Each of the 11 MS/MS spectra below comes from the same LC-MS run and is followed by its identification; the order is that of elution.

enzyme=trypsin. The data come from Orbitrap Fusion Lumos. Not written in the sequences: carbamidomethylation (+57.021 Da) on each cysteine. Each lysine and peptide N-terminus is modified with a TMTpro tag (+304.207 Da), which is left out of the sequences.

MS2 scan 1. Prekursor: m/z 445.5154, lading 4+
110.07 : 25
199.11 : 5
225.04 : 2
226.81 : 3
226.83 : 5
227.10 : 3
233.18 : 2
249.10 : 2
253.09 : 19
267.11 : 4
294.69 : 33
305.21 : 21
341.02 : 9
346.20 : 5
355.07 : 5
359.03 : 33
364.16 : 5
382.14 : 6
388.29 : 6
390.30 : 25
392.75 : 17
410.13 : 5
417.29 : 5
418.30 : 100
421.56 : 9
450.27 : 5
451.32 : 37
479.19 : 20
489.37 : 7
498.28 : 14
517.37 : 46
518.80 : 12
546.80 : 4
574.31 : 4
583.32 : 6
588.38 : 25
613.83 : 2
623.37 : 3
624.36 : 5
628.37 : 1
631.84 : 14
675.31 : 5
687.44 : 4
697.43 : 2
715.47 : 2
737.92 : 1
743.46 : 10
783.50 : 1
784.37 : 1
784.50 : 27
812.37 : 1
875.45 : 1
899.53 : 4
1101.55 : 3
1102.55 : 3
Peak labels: 451.32 y1 | 588.38 y2 | 294.69 y2++ | 687.44 y3 | 784.50 y4 | 392.75 y4++ | 899.53 y5 | 450.27 y5++ | 518.80 y6++ | 346.20 y6+++ | 583.32 y7++ | 631.84 y8++ | 421.56 y8+++ | 418.30 b1 | 517.37 b2 | 743.46 b4 | 498.28 b6++ | 546.80 b7++ | 574.31 y7-H2O++ | 390.30 a1 | 489.37 a2 | 715.47 a4 | 199.11 internal PE-CO | 227.10 internal PE | 249.10 internal EH-H2O | 253.09 internal HD | 267.11 internal EH | 364.16 internal PEH | 382.14 internal EHD | 479.19 internal PEHD | 675.31 internal PEHDPV | 110.07 immonium H | 305.21 tag ion
Call: LVPEHDPVHK
Estimated confidence: firm, 99%
Monoisotopic mass: 1778.0336 Da
Precursor mass error: -0.6 ppm
Bond coverage: 9 of 9
Order not fixed by the main ion series: none

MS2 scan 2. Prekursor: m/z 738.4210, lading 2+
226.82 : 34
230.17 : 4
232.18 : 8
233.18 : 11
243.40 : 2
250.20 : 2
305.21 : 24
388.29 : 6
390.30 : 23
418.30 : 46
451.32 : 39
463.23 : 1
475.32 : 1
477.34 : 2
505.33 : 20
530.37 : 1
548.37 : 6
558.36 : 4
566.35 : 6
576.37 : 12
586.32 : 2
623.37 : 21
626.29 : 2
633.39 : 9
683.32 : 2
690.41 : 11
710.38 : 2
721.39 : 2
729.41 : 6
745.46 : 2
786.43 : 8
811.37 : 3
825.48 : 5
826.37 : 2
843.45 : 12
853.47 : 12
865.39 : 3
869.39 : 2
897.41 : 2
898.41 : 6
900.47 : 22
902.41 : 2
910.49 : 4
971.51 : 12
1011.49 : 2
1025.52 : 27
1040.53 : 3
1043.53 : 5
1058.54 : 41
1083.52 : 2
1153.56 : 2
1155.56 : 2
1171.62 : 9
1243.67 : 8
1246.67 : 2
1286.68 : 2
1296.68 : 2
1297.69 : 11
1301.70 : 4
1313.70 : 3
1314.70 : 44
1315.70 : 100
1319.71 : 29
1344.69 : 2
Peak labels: 451.32 y1 | 566.35 y2 | 623.37 y3 | 786.43 y4 | 843.45 y5 | 900.47 y6 | 971.51 y7 | 1058.54 y8 | 418.30 b1 | 505.33 b2 | 576.37 b3 | 633.39 b4 | 690.41 b5 | 853.47 b6 | 910.49 b7 | 1025.52 b8 | 1040.53 y8-H2O | 558.36 b3-H2O | 390.30 a1 | 477.34 a2 | 548.37 a3 | 825.48 a6 | 729.41 precursor-H2O++ | 305.21 tag ion
Call: ISAGGYGDK
Estimated confidence: firm, 99%
Monoisotopic mass: 1474.8277 Da
Precursor mass error: -0.2 ppm
Bond coverage: 8 of 8
Order not fixed by the main ion series: none

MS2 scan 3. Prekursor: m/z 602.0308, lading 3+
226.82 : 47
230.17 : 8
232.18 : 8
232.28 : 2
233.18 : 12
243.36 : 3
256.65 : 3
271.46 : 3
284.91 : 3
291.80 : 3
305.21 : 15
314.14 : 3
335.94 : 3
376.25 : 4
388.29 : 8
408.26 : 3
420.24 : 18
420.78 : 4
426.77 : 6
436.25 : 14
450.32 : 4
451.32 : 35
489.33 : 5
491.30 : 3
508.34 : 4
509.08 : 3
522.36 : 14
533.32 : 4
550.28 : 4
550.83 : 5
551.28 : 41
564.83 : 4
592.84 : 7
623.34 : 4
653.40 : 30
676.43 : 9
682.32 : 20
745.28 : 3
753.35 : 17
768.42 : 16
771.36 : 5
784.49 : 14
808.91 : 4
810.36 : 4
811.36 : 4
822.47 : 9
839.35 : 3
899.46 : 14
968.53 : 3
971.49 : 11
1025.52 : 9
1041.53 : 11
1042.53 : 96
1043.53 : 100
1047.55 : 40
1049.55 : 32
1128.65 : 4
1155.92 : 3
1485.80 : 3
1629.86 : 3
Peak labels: 451.32 y1 | 508.34 y2 | 676.43 y4 | 426.77 b2++ | 491.30 b3++ | 1128.65 b4 | 564.83 b4++ | 1049.55 y7-H2O | 305.21 tag ion
Call: KDEFPAGK
Estimated confidence: good, 90%
Monoisotopic mass: 1803.0712 Da
Precursor mass error: -0.4 ppm
Bond coverage: 5 of 7
Order not fixed by the main ion series: K1-D2, P5-A6

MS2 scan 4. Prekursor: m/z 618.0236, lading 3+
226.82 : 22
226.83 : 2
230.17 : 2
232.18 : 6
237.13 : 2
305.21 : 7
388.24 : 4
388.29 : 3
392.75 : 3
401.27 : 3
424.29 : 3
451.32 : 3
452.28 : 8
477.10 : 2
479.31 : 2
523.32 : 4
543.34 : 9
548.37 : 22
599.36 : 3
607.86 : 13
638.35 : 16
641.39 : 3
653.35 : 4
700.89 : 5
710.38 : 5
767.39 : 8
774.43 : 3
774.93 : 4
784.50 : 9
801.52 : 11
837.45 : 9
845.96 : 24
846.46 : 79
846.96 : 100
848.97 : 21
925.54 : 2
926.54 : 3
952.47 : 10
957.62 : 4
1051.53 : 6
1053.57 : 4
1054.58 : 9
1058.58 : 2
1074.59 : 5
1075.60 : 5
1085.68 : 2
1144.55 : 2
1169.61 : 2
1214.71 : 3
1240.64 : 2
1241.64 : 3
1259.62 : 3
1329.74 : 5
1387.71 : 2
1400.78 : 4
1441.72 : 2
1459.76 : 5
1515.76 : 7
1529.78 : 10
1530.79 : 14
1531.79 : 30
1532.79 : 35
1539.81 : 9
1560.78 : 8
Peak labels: 451.32 y1 | 548.37 y2 | 801.52 y4 | 401.27 y4++ | 957.62 y6 | 479.31 y6++ | 1085.68 y7 | 543.34 y7++ | 1214.71 y8 | 607.86 y8++ | 1329.74 y9 | 1400.78 y10 | 700.89 y10++ | 452.28 b1 | 523.32 b2 | 638.35 b3 | 767.39 b4 | 952.47 b6 | 1051.53 b7 | 784.50 y4-NH3 | 392.75 y4-NH3++ | 424.29 a1 | 305.21 tag ion
Call: FADEQGVPRPK
Estimated confidence: firm, 99%
Monoisotopic mass: 1851.0500 Da
Precursor mass error: -0.5 ppm
Bond coverage: 9 of 10
Order not fixed by the main ion series: P8-R9

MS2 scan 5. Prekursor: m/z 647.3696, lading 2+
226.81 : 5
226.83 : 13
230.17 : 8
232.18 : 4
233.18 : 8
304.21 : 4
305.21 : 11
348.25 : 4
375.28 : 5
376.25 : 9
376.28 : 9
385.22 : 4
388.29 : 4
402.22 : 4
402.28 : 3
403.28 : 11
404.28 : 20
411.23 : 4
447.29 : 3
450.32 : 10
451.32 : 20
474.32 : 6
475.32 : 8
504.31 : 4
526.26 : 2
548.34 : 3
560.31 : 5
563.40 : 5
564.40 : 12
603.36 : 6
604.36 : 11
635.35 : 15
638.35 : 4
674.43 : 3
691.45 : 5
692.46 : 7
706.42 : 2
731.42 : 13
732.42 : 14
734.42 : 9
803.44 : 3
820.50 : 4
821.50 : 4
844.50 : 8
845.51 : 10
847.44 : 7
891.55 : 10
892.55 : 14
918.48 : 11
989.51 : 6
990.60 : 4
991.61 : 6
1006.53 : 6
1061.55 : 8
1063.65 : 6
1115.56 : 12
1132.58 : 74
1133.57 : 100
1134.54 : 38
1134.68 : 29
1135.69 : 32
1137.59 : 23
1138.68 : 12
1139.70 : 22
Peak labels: 560.31 y5 | 847.44 y8 | 918.48 y9 | 376.25 b1 | 447.29 b2 | 504.31 b3 | 635.35 b4 | 734.42 b5 | 1006.53 b8 | 385.22 y3-NH3 | 803.44 b6-H2O | 989.51 b8-NH3 | 348.25 a1 | 706.42 a5 | 638.35 precursor-H2O++ | 305.21 tag ion
Call: AAGMVSANLR
Estimated confidence: good, 90%
Monoisotopic mass: 1292.7195 Da
Precursor mass error: +3.9 ppm
Bond coverage: 6 of 9
Order not fixed by the main ion series: S6-N8, L9-R10

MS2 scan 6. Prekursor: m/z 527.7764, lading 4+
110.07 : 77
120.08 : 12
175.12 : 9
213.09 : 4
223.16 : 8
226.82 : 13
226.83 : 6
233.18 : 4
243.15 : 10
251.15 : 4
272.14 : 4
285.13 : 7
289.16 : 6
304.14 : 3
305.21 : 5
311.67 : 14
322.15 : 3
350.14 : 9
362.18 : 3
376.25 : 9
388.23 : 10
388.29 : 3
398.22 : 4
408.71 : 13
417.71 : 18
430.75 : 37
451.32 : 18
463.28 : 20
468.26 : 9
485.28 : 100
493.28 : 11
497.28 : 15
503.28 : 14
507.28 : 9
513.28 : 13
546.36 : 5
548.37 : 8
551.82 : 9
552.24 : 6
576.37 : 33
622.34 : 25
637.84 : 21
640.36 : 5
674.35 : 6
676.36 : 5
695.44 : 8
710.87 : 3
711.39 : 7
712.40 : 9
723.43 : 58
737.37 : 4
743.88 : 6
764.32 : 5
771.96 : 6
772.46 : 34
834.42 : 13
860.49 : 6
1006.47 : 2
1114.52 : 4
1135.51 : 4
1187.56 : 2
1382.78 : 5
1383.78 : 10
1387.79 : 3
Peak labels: 175.12 y1 | 289.16 y2 | 388.23 y3 | 485.28 y4 | 243.15 y4++ | 622.34 y5 | 311.67 y5++ | 737.37 y6 | 834.42 y7 | 417.71 y7++ | 1006.47 y9 | 1135.51 y10 | 376.25 b1 | 463.28 b2 | 576.37 b3 | 723.43 b4 | 860.49 b5 | 430.75 b5++ | 551.82 b7++ | 637.84 b9++ | 743.88 b11++ | 272.14 y2-NH3 | 468.26 y4-NH3 | 408.71 y7-H2O++ | 548.37 a3 | 695.44 a4 | 213.09 internal DP | 223.16 internal HI-CO | 251.15 internal HI | 285.13 internal FH | 350.14 internal PDH | 398.22 internal IFH | 110.07 immonium H | 120.08 immonium F | 305.21 tag ion
Call: ASIFHIEGDPDHPVNR
Estimated confidence: firm, 99%
Monoisotopic mass: 2107.0771 Da
Precursor mass error: -0.3 ppm
Bond coverage: 14 of 15
Order not fixed by the main ion series: G8-D9

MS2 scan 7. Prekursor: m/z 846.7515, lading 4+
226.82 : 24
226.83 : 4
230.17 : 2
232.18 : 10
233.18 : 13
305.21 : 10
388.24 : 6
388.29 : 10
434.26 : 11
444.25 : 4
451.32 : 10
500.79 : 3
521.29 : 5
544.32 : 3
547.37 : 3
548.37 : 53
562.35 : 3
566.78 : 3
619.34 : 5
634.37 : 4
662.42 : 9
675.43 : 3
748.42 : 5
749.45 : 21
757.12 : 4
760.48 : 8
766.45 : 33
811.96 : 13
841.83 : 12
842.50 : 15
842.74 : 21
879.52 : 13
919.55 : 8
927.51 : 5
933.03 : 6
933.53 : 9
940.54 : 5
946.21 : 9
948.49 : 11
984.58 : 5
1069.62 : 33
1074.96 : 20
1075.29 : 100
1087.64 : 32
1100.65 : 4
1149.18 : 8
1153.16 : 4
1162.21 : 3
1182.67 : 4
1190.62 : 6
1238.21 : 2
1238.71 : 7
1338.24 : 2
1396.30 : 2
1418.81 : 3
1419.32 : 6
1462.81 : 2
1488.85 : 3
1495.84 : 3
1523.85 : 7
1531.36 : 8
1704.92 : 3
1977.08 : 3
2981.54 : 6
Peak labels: 451.32 y1 | 548.37 y2 | 662.42 y3 | 749.45 y4 | 919.55 y6 | 1087.64 y8 | 544.32 y8++ | 760.48 y9++ | 1162.21 y13++ | 434.26 b1 | 521.29 b2 | 634.37 b3 | 748.42 b4 | 948.49 b6 | 1190.62 b8 | 811.96 b9++ | 933.03 b11++ | 1149.18 b12++ | 766.45 b12+++ | 1418.81 b18++ | 946.21 b18+++ | 842.50 precursor-NH3++++ | 562.35 internal EK | 675.43 internal LEK | 305.21 tag ion | 842.74 precursor-NH3++++ isotope | 933.53 b11++ isotope | 1419.32 b18++ isotope
Call: ESLNAELEKIEKPAGISNPK
Estimated confidence: firm, 99%
Monoisotopic mass: 3382.9818 Da
Precursor mass error: -1.4 ppm
Bond coverage: 15 of 19
Order not fixed by the main ion series: A5-E6, I10-E11, P13-A14, G15-I16

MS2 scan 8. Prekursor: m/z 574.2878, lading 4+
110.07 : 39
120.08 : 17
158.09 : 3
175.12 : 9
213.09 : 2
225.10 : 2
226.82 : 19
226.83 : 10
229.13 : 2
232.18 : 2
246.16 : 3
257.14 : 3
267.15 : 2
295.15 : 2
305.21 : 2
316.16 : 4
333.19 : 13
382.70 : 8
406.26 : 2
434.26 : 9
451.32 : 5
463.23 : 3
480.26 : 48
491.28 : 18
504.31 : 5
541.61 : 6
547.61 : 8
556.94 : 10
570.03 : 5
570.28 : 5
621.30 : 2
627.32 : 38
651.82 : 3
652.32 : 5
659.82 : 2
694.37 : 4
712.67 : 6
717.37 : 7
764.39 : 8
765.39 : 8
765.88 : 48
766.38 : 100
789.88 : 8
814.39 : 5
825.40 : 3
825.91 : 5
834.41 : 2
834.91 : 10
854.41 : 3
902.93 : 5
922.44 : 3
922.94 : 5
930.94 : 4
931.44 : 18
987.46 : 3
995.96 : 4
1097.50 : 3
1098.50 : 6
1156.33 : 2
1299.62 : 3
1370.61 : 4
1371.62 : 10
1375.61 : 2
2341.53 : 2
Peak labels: 175.12 y1 | 246.16 y2 | 333.19 y3 | 480.26 y4 | 627.32 y5 | 764.39 y6 | 382.70 y6++ | 930.94 y16++ | 434.26 b1 | 491.28 b2 | 717.37 b4 | 651.82 b9++ | 765.88 b11++ | 834.41 b12++ | 158.09 y1-NH3 | 229.13 y2-NH3 | 316.16 y3-NH3 | 463.23 y4-NH3 | 825.40 b12-H2O++ | 406.26 a1 | 570.03 precursor-NH3++++ | 267.15 internal FF-CO | 295.15 internal FF | 110.07 immonium H | 120.08 immonium F | 305.21 tag ion | 570.28 precursor-NH3++++ isotope | 825.91 b12-H2O++ isotope
Call: EGPEGWREGLDHFFSAR
Estimated confidence: firm, 99%
Monoisotopic mass: 2293.1201 Da
Precursor mass error: +0.9 ppm
Bond coverage: 10 of 16
Order not fixed by the main ion series: P3-E4, G5-G9, L10-D11

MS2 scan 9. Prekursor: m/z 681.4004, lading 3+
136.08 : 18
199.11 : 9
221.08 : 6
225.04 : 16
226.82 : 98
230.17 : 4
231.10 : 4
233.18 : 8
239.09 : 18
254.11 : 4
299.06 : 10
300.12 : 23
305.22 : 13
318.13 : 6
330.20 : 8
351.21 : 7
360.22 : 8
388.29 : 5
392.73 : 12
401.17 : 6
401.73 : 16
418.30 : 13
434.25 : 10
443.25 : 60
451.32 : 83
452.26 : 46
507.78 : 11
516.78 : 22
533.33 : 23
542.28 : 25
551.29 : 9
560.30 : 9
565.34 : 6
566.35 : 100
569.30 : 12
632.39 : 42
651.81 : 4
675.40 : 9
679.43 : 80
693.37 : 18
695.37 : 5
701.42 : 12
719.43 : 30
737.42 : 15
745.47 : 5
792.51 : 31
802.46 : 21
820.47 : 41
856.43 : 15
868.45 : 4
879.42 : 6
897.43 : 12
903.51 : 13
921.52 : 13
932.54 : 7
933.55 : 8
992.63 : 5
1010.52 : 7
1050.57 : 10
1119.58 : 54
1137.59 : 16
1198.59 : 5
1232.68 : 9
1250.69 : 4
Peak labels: 451.32 y1 | 566.35 y2 | 679.43 y3 | 792.51 y4 | 992.63 y6 | 418.30 b1 | 533.33 b2 | 632.39 b3 | 719.43 b4 | 820.47 b5 | 921.52 b6 | 1050.57 b7 | 1137.59 b8 | 1250.69 b9 | 701.42 b4-H2O | 802.46 b5-H2O | 903.51 b6-H2O | 1119.58 b8-H2O | 675.40 precursor-H2O+++ | 231.10 internal TE | 300.12 internal TES-H2O | 318.13 internal TES | 443.25 internal ESLL | 305.22 tag ion
Call: LDVSTTESLLIDK
Estimated confidence: firm, 99%
Monoisotopic mass: 2041.1804 Da
Precursor mass error: -0.5 ppm
Bond coverage: 12 of 12
Order not fixed by the main ion series: none

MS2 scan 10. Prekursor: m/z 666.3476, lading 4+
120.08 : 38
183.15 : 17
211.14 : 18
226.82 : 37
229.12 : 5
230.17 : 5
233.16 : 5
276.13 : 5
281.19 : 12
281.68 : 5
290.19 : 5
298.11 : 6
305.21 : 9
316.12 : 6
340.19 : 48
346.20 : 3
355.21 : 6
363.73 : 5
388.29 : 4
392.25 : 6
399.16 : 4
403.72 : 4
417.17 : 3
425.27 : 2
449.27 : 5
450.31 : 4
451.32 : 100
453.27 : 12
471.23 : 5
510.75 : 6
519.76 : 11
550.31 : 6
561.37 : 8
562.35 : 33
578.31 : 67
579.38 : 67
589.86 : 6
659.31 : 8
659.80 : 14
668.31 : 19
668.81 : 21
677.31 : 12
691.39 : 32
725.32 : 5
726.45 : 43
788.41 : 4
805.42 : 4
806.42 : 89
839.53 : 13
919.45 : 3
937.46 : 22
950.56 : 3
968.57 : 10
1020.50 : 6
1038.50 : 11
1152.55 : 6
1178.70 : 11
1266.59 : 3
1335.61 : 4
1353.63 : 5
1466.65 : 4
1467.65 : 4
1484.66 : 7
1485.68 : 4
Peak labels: 451.32 y1 | 579.38 y2 | 290.19 y2++ | 726.45 y3 | 363.73 y3++ | 839.53 y4 | 968.57 y5 | 1178.70 y7 | 589.86 y7++ | 392.25 b1 | 449.27 b2 | 578.31 b3 | 691.39 b4 | 806.42 b5 | 937.46 b6 | 1038.50 b7 | 1152.55 b8 | 1266.59 b9 | 1353.63 b10 | 1484.66 b11 | 561.37 y2-H2O | 562.35 y2-NH3 | 281.68 y2-NH3++ | 355.21 y3-NH3++ | 950.56 y5-H2O | 788.41 b5-H2O | 919.45 b6-H2O | 1020.50 b7-H2O | 1335.61 b10-H2O | 1466.65 b11-H2O | 1467.65 b11-NH3 | 550.31 a3 | 183.15 internal PI-CO | 211.14 internal PI | 229.12 internal ID | 276.13 internal FQ | 298.11 internal NNS-H2O | 316.12 internal NNS | 340.19 internal PIE | 417.17 internal TNNS | 453.27 internal PIEL | 471.23 internal MPIE | 120.08 immonium F | 305.21 tag ion
Call: SGEIDMTNNSMPIELFQK
Estimated confidence: firm, 99%
Monoisotopic mass: 2661.3639 Da
Precursor mass error: -1.0 ppm
Bond coverage: 16 of 17
Order not fixed by the main ion series: P12-I13

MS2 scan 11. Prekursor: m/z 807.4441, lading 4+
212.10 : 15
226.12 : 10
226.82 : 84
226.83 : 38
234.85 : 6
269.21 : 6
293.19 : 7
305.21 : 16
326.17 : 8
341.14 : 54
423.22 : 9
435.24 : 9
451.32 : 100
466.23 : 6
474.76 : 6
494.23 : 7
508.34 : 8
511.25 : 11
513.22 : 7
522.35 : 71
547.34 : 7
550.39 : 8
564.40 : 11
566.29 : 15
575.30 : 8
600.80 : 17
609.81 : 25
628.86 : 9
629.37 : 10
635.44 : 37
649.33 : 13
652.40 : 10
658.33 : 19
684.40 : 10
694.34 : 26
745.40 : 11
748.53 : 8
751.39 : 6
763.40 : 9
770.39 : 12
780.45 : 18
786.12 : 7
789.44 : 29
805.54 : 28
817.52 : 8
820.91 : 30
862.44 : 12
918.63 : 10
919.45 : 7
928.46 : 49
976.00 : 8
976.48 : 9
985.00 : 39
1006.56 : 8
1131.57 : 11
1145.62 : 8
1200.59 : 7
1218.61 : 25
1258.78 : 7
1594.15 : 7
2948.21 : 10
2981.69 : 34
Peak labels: 451.32 y1 | 522.35 y2 | 635.44 y3 | 748.53 y4 | 805.54 y5 | 918.63 y6 | 1258.78 y9 | 547.34 b2 | 684.40 b3 | 435.24 b5++ | 1131.57 b7 | 566.29 b7++ | 1218.61 b8 | 609.81 b8++ | 658.33 b9++ | 763.40 b11++ | 820.91 b12++ | 928.46 b14++ | 985.00 b15++ | 1200.59 b8-H2O | 600.80 b8-H2O++ | 649.33 b9-H2O++ | 862.44 b13-H2O++ | 919.45 b14-H2O++ | 976.00 b15-H2O++ | 976.48 b15-NH3++ | 212.10 internal PN | 326.17 internal PLD | 341.14 internal PNE | 423.22 internal PPLD | 511.25 internal PNELG | 305.21 tag ion
Call: IEHGQFDSPPLDTNLPNELGLLAK
Estimated confidence: firm, 99%
Monoisotopic mass: 3225.7531 Da
Precursor mass error: -1.8 ppm
Bond coverage: 16 of 23
Order not fixed by the main ion series: I1-E2, G4-Q5, F6-D7, P10-L11, T13-N14, P16-E18